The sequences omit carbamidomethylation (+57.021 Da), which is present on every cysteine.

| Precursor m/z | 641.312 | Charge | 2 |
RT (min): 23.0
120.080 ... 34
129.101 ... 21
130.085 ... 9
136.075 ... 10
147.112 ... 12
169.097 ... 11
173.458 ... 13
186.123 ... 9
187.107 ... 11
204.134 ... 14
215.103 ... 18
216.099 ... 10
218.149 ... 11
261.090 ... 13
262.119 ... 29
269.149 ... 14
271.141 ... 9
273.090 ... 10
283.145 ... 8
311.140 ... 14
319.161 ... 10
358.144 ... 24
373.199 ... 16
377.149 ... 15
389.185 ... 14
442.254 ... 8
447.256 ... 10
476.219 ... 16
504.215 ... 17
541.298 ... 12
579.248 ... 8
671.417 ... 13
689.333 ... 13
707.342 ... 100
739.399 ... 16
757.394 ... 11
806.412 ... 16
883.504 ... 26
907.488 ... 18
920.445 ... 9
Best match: VDFNVPM[Dioxidation]KDGK, 85%
Chemical formula: C55H88N14O19S
Calculated mass: 1280.6071 Da
Intensity explained: 60%
From protein: Phosphoglycerate kinase (pgk, Q8RFN7)
Protein positions: 19-29
Observed mass: 1280.609 Da
Residues the ladder does not order: V1-D2, P6-M7
Fragment annotation:
m/z 707.342: y6
m/z 120.080: immonium F
m/z 262.119: int(FN)
m/z 129.101: y1-H2O
m/z 215.103: b2
m/z 504.215: int(PM[Dioxidation]KD)
m/z 806.412: y7
m/z 476.219: b4
m/z 377.149: int(DFN)
m/z 204.134: y2
m/z 389.185: int(PM[Dioxidation]K)
m/z 689.333: y6-H2O
m/z 261.090: int(PM[Dioxidation])
m/z 147.112: y1
m/z 187.107: a2
m/z 447.256: y4
m/z 319.161: y3
m/z 186.123: y2-H2O
m/z 130.085: y1-NH3
m/z 920.445: y8

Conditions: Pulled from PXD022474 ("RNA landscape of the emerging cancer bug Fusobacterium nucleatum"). Organism of origin: Fusobacterium nucleatum subsp. nucleatum ATCC 23726. The protease used was trypsin. Fragmentation: HCD; instrument: Orbitrap Fusion.